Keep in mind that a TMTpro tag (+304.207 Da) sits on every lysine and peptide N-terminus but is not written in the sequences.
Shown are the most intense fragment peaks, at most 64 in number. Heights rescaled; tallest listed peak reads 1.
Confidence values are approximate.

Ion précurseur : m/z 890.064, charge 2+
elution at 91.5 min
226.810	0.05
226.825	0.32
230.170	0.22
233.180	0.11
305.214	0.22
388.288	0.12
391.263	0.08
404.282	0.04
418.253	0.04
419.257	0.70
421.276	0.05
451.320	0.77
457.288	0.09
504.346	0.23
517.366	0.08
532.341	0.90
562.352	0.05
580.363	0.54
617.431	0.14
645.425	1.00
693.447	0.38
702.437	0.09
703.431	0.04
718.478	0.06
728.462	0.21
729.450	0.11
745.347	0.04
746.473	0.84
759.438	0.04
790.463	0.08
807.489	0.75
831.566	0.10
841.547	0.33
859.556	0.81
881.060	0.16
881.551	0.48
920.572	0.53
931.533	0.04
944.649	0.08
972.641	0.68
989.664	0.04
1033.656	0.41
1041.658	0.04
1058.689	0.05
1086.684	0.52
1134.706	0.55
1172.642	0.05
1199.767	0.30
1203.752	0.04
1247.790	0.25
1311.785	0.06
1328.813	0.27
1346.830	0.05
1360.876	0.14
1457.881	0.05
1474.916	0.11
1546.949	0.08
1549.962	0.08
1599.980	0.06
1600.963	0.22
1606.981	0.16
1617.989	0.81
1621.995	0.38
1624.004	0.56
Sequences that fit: {"NLLTLLNLEK": "99%"}
Formula: C69[13C]14H145N15[15N]4O22; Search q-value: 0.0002; Neutral mass: 1778.113 Da; Residues whose order the peaks leave open: none
Annotation:
* 305.214 = cleaved tag
* 391.263 = a1
* 419.257 = b1
* 451.320 = y1
* 504.346 = a2
* 532.341 = b2
* 562.352 = y2-H2O
* 580.363 = y2
* 617.431 = a3
* 645.425 = b3
* 693.447 = y3
* 718.478 = a4
* 728.462 = b4-H2O
* 729.450 = b4-NH3
* 746.473 = b4
* 790.463 = y4-NH3
* 807.489 = y4
* 831.566 = a5
* 841.547 = b5-H2O
* 859.556 = b5
* 881.060 = p-H2O²⁺
* 881.551 = p-NH3²⁺
* 920.572 = y5
* 944.649 = a6
* 972.641 = b6
* 1033.656 = y6
* 1058.689 = a7
* 1086.684 = b7
* 1134.706 = y7
* 1199.767 = b8
* 1247.790 = y8
* 1311.785 = b9-NH3
* 1328.813 = b9
* 1360.876 = y9

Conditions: The peptides come from proteins digested with trypsin. Instrument: Orbitrap Fusion Lumos.